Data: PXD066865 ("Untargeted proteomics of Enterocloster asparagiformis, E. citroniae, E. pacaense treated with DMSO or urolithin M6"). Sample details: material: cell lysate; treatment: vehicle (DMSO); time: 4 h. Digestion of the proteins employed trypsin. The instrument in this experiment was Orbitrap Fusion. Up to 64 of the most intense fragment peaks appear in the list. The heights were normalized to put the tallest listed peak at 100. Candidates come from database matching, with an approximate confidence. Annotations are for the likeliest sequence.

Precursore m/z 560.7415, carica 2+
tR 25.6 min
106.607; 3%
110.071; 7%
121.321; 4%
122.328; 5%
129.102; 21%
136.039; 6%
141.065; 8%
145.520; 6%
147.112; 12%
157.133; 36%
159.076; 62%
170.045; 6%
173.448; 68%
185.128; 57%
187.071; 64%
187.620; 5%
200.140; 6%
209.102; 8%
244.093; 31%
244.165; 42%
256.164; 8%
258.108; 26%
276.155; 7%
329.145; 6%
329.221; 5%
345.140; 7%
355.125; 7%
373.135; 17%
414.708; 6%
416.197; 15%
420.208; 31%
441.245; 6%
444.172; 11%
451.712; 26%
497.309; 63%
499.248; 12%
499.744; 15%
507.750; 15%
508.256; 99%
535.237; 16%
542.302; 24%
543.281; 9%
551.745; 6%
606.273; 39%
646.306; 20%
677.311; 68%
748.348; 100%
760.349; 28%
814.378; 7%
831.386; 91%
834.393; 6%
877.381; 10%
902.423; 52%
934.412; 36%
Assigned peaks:
| m/z | ion |
|---|---|
| 147.11 | y1 +K |
| 276.16 | y2 +E |
| 420.21 | y4 +SG |
| 535.24 | y5 +D |
| 606.27 | y6 +A |
| 677.31 | y7 +A |
| 748.35 | y8 +A |
| 877.38 | y9 +E |
| 934.41 | y10 +G |
| 187.07 | b2 +DA |
| 244.09 | b3 +G |
| 373.14 | b4 +E |
| 444.17 | b5 +A |
| 129.10 | y1-18 |
| 355.13 | b4-18 |
| 159.08 | a2 |
| 345.14 | a4 |
| 258.11 | AGE internal |
| 329.15 | AGEA internal |
Shortlist:
* DAGEAAADSGEK (prob. 99%)
PTMs: none | Molecular formula: C43H69N13O22 | Calculated monoisotopic mass: 1119.4680 Da | Error: +0.4 ppm | Intensity explained: 42% | Backbone bonds with an ion: 9 of 11 | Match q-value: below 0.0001 | Protein match: BMP family ABC transporter substrate-binding protein (WMQ36_20070, A0ABV1DA63) | Location: 50-61 | Protein's organism: Enterocloster hominis | Order not shown by the fragments: D1-A2, S9-G10